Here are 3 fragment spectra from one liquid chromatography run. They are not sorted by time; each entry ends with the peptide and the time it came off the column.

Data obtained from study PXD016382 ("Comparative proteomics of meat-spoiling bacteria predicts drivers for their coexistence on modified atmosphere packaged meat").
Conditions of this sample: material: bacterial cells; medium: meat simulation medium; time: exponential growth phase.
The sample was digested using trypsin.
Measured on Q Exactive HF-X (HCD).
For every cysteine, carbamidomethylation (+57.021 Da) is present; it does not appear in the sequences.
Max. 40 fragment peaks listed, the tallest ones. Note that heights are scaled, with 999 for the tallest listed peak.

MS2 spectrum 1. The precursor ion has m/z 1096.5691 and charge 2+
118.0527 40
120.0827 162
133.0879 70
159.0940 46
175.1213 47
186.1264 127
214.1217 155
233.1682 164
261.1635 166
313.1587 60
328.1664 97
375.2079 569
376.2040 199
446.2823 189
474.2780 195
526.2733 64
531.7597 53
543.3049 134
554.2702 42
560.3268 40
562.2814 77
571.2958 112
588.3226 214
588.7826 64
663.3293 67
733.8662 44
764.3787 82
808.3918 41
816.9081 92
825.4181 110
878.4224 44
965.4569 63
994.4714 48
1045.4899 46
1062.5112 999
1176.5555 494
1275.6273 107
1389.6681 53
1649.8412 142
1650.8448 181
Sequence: LWSRFLNVNPSNTTWSNR (high)
Fragment matches: 1062.5112: y9, 375.2079: internal FLN, 1176.5555: y10, 474.2780: internal FLNV, 261.1635: internal FL, 233.1682: internal FL-CO, 120.0827: immonium F, 214.1217: internal NV, 186.1264: internal NV-CO, 825.4181: y14^2, 1275.6273: y11, 328.1664: internal NVN, 816.9081: y14-NH3^2, 764.3787: y6, 562.2814: y4, 663.3293: y5, 588.7826: y10^2, 965.4569: y8, 531.7597: y9^2, 1389.6681: y12, 175.1213: y1, 1045.4899: y9-NH3, 159.0940: immonium W, 878.4224: y7
Eluted at 46.8 min

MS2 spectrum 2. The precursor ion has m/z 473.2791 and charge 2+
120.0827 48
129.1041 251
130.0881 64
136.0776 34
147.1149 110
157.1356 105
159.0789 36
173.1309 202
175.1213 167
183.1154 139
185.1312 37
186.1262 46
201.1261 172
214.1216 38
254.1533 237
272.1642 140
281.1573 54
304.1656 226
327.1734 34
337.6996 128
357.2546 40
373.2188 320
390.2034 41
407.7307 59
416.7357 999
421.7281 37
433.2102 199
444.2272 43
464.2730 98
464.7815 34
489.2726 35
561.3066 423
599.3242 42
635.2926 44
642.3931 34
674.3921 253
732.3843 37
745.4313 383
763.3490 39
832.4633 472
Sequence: ISALKEER (high)
Fragment matches: 416.7357: y7^2, 832.4633: y7, 561.3066: y4, 745.4313: y6, 373.2188: y6^2, 674.3921: y5, 254.1533: b3-H2O, 304.1656: y2, 173.1309: a2, 433.2102: y3, 201.1261: b2, 175.1213: y1, 272.1642: b3, 183.1154: b2-H2O, 337.6996: y5^2, 157.1356: internal AL-CO, 464.2730: p-H2O^2, 407.7307: y7-H2O^2, 281.1573: y4^2, 185.1312: internal AL, 159.0789: internal SA, 642.3931: b6
Eluted at 30.7 min

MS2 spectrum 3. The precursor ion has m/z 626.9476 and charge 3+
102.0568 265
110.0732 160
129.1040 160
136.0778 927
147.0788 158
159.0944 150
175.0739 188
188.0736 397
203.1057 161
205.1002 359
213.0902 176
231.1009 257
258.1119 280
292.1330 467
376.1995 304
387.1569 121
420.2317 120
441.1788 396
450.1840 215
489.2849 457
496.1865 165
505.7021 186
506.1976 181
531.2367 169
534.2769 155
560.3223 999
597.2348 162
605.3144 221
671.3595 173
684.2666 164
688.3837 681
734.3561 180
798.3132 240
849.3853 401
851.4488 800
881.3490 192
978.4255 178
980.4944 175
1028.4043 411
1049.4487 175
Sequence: HDQDTSNTEYQALNSR (fairly high)
Fragment matches: 560.3223: y5, 136.0778: immonium Y, 851.4488: y7, 688.3837: y6, 292.1330: internal YQ, 489.2849: y4, 1028.4043: b9, 441.1788: b8-H2O^2, 376.1995: y3, 102.0568: immonium E, 231.1009: internal TE, 798.3132: b7, 450.1840: b8^2, 881.3490: b8-H2O, 505.7021: b9-H2O^2, 506.1976: b9-NH3^2, 213.0902: internal TE-H2O, 980.4944: y8, 671.3595: y6-NH3, 496.1865: b4, 684.2666: b6, 597.2348: b5, 203.1057: internal TE-CO, 110.0732: immonium H
Eluted at 31.3 min